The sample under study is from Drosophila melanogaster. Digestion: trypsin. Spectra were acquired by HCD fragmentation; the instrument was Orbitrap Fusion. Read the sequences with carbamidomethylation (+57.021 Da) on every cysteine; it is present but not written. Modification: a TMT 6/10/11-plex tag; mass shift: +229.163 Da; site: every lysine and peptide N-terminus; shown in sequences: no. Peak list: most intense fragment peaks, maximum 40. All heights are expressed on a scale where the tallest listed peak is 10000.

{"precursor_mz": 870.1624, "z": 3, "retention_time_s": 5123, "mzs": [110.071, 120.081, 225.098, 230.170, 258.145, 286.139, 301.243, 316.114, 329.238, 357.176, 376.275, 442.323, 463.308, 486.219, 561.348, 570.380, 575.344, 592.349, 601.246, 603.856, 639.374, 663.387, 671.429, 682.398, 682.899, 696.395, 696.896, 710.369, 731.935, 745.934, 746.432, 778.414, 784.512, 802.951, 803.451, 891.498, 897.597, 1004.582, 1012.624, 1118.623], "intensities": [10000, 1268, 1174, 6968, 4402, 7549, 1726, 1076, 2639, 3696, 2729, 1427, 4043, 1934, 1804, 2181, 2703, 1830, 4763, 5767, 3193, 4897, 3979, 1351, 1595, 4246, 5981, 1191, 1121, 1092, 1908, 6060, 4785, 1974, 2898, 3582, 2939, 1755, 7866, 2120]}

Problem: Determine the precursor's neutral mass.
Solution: 2607.465 Da, obtained as 3 × (m/z − 1.00728).

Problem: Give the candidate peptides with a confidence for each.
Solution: {"VLQTLIDHGANVNLIDAESK": "99%"}

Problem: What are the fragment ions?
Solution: imm(H) at 110.071, intact tag at 230.170, a1 at 301.243, internal-DAE at 316.114, b1 at 329.238, y1 at 376.275, b2 at 442.323, y2 at 463.308, b3 at 570.380, b8++ at 575.344, y3 at 592.349, b9++ at 603.856, b10++ at 639.374, y4 at 663.387, b4 at 671.429, b11++ at 696.395, b11++ 13C at 696.896, b12++ at 745.934, b12++ 13C at 746.432, y5 at 778.414, b5 at 784.512, b13++ at 802.951, b13++ 13C at 803.451, y6 at 891.498, b6 at 897.597, y7 at 1004.582, b7 at 1012.624, y8 at 1118.623

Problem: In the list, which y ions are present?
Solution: y1, y2, y3, y4, y5, y6, y7 and y8.

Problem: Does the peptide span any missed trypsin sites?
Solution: No, none.